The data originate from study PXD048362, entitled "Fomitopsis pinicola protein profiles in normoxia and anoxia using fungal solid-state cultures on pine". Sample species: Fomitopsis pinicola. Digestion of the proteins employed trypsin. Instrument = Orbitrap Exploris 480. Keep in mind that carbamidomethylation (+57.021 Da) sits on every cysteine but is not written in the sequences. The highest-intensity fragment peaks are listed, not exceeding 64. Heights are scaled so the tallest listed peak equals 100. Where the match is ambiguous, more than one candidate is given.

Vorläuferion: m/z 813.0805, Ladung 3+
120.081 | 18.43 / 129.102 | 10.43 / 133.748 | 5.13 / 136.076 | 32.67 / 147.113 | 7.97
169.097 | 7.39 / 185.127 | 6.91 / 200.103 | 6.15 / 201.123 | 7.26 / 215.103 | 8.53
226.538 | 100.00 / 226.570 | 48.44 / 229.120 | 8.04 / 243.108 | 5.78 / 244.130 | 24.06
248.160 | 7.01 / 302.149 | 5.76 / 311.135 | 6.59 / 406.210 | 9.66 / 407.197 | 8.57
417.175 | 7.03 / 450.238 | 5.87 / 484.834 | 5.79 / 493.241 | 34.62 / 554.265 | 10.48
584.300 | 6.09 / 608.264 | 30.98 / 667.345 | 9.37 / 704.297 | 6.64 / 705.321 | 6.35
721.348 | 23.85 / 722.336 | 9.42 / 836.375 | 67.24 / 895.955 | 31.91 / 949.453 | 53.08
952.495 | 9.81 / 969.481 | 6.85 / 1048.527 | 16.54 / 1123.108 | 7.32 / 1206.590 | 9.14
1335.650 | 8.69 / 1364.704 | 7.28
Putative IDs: {"VDATFLPGSTIGATHWVAYAMTK": 0.90}
Calculated monoisotopic mass: 2436.2148 Da
Mass error: +2.0 ppm
Explained intensity: 21%
Cleavages seen: 8 of 22
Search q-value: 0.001
Protein match: Enhancer of mRNA-decapping protein 4 WD40 repeat region domain-containing protein (FOMPIDRAFT_1026825, S8ESN7)
Location: 455-477
Observed mass: 2436.220 Da
Stretches of unproven order: V1-D2, A3-F5, P7-I11, G12-H15, W16-Y19, A20-M21
Fragment annotation: 147.11: y1, 248.16: y2, 450.24: y4, 969.48: y8, 1335.65: y12, 895.96: y17^2, 952.50: y18^2, 215.10: b2, 129.10: y1-H2O, 120.08: F immonium, 136.08: Y immonium